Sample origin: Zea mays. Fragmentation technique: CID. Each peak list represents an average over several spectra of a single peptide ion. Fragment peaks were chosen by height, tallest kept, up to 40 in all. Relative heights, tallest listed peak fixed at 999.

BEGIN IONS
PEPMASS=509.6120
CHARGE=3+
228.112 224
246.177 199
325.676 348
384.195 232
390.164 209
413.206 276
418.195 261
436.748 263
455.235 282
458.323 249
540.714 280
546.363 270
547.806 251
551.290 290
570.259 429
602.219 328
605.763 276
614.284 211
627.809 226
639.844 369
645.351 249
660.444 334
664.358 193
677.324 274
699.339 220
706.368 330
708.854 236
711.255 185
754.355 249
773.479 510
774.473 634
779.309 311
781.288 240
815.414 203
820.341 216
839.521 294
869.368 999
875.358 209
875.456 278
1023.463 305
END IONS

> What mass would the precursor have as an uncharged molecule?
The calculation (m/z − 1.00728) × 3 returns 1525.814 Da.

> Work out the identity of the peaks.
246.177 y2 +VK
458.323 y4 +LV
773.479 y7 +DLS
384.195 b3 +FVH
455.235 b4 +A
228.112 b4++
570.259 b5 +D
754.355 b7 +PS
869.368 b8 +D

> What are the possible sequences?
FVHADPSDLSLVVK
How sure: near certain
Competing matches: none close

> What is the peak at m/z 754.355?
The annotation at m/z 754.355 is b7, which stands for the first 7 residues (FVHADPS), charge 1+.

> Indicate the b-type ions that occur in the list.
b3, b4, b5, b7 and b8.

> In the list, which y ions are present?
y2, y4 and y7.